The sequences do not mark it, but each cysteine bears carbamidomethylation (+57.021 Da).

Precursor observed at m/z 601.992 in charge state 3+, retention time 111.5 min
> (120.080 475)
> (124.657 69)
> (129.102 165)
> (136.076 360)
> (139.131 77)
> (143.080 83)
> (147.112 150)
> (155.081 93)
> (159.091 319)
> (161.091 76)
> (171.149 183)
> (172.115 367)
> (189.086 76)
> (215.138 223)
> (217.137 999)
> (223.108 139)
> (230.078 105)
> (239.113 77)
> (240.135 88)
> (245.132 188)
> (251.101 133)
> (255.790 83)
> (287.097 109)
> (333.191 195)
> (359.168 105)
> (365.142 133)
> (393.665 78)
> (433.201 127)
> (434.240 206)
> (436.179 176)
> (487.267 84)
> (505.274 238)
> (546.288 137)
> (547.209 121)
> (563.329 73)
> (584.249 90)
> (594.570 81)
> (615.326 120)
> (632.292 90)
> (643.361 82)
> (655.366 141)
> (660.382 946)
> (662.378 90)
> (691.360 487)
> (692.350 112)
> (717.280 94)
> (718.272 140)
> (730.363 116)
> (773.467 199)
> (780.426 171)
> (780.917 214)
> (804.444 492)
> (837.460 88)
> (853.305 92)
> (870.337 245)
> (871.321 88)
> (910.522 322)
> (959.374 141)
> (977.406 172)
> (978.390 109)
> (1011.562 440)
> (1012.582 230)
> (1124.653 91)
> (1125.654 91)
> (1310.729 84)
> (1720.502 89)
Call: MLSYNAITHLPAGIFR
Confidence: secure, 99%
Monoisotopic mass: 1802.9502 Da; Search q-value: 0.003; Species: Homo sapiens; Specificity: one end was not made by the enzyme; Stretches of unproven order: M1-L2, S3-Y4, N5-A6, A12-R16
Assigned peaks: imm(F) at 120.080 | imm(Y) at 136.076 | a2 at 217.137 | b2 at 245.132 | int. SYNA at 436.179 | y5 at 563.329 | y6-NH3 at 643.361 | y12++ at 655.366 | y6 at 660.382 | y7 at 773.467 | y14++ at 780.426 | y8 at 910.522 | y9 at 1011.562 | y10 at 1124.653 | y10 M+1 at 1125.654

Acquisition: Species of origin: Homo sapiens. Sample conditions: material: L-PRF conditioned medium; extract: conditioned medium, 3 kDa ultrafiltration. Protein digestion was performed with trypsin. Spectra from LTQ Orbitrap Elite, fragmentation method HCD.